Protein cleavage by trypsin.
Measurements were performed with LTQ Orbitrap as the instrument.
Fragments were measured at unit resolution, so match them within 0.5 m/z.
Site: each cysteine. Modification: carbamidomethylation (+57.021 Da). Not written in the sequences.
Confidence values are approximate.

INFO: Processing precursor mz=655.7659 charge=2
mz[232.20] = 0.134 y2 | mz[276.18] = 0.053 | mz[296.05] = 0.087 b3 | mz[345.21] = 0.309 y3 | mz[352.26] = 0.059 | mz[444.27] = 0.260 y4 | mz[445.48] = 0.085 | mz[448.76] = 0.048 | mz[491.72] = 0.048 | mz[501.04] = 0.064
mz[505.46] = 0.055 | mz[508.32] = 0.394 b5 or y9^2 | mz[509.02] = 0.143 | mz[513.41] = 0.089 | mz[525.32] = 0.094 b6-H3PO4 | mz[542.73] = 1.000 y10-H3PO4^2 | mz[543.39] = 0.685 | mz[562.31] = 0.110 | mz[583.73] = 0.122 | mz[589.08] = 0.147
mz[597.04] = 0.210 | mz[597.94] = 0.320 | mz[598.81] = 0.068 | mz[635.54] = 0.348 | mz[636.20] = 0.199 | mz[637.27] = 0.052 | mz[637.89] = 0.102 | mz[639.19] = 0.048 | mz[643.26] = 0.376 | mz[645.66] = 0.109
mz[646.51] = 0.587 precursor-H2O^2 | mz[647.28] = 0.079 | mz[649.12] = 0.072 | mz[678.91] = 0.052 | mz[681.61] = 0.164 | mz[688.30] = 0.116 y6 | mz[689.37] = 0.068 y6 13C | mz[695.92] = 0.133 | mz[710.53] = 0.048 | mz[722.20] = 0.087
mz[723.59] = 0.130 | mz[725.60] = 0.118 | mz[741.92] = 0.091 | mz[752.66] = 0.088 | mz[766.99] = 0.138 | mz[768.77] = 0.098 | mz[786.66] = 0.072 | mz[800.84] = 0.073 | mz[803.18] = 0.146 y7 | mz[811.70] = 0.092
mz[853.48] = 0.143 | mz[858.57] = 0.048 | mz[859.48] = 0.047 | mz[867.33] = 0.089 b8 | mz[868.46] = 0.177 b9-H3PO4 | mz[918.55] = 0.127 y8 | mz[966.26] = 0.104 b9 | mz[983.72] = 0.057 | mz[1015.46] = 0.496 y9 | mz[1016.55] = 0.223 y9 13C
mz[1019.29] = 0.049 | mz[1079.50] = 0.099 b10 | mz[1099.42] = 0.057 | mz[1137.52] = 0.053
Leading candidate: AGS(ph)PDDEDVLGR (confidence 99%)
Molecular formula: C49H80N15O25P
Theoretical neutral mass: 1309.5187 Da
Error: -1.1 ppm
Explained intensity: 45%
Bonds covered: 7 of 11
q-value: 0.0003
Observed mass: 1309.517 Da
Stretches of unproven order: A1-S3, E7-D8, G11-R12